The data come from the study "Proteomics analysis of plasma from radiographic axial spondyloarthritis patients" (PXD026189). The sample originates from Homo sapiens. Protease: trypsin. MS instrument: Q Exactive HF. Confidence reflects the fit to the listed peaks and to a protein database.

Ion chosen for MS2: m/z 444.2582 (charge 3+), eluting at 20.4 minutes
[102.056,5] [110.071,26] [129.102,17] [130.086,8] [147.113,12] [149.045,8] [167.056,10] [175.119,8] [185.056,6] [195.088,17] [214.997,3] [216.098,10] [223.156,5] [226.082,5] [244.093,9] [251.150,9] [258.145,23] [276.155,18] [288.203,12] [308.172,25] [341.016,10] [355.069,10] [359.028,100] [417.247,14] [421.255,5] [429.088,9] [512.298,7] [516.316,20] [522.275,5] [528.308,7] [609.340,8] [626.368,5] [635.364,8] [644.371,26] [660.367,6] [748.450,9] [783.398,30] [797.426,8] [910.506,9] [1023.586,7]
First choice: LGHLLHIRDEK
Estimated confidence: secure, 99%
Formula: C59H99N19O16
Calculated monoisotopic mass: 1329.7517 Da
Precursor error: +0.8 ppm
Share of listed intensity explained: 36%
Cleavages seen: 7 of 10
Taxon: Homo sapiens
Observed mass: 1329.753 Da
Peak identities:
[102.056,5](imm(E)) [110.071,26](imm(H)) [129.102,17](y1-H2O) [130.086,8](y1-NH3) [147.113,12](y1) [149.045,8](?) [167.056,10](?) [175.119,8](?) [185.056,6](?) [195.088,17](?) [214.997,3](?) [216.098,10](?) [223.156,5](?) [226.082,5](?) [244.093,9](?) [251.150,9](?) [258.145,23](y2-H2O) [276.155,18](y2) [288.203,12](?) [308.172,25](b3) [341.016,10](?) [355.069,10](?) [359.028,100](?) [417.247,14](?) [421.255,5](b4) [429.088,9](?) [512.298,7](y8++) [516.316,20](?) [522.275,5](internal HIRD) [528.308,7](b9++) [609.340,8](y10++) [626.368,5](?) [635.364,8](?) [644.371,26](?) [660.367,6](y5) [748.450,9](?) [783.398,30](?) [797.426,8](y6) [910.506,9](y7) [1023.586,7](y8)